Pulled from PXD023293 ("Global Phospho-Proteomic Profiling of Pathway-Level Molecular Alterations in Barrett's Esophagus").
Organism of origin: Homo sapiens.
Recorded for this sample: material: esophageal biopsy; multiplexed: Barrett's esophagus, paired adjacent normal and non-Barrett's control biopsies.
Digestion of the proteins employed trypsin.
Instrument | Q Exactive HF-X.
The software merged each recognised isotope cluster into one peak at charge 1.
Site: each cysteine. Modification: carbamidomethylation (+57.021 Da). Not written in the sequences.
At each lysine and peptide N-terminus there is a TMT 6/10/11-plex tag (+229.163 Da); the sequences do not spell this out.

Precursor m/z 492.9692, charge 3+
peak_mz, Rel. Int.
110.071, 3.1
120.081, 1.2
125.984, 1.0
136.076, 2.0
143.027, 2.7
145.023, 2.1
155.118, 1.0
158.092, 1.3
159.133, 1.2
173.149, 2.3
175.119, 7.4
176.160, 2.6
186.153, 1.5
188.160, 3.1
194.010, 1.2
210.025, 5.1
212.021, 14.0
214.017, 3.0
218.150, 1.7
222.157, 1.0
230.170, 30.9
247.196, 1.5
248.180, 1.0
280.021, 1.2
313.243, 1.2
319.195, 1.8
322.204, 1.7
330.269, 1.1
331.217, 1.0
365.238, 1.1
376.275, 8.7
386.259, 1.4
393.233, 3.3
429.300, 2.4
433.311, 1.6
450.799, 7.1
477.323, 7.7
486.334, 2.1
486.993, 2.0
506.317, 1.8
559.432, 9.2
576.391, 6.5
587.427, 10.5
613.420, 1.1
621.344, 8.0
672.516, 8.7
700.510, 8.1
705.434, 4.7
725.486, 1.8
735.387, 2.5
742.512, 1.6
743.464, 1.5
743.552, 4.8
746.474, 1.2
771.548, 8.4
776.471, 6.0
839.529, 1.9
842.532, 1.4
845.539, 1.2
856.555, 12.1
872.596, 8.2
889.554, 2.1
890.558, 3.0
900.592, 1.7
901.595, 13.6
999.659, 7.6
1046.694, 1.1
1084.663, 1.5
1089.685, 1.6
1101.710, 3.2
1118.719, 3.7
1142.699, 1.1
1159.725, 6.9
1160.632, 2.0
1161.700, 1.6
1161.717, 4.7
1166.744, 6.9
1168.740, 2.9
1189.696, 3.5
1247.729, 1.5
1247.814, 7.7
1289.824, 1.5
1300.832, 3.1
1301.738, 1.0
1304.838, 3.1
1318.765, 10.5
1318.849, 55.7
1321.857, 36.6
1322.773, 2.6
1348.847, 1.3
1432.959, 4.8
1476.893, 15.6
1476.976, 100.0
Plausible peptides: {"YIDNPKLR": "90%"}
Modifications: only the fixed ones
Formula: C62[13C]8H115N15[15N]2O17
Intensity explained: 17%
Backbone bonds with an ion: 6 of 7
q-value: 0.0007
Taxon: Homo sapiens
Neutral mass: 1475.886 Da
Annotation: [(136.076, "immonium Y"), (158.092, "y1-NH3"), (175.119, "y1"), (230.170, "tag ion"), (365.238, "a1"), (393.233, "b1"), (506.317, "b2"), (621.344, "b3"), (725.486, "y4-NH3"), (735.387, "b4"), (742.512, "y4"), (839.529, "y5-NH3"), (856.555, "y5"), (1084.663, "y7"), (1161.700, "a6"), (1189.696, "b6"), (1476.893, "precursor")]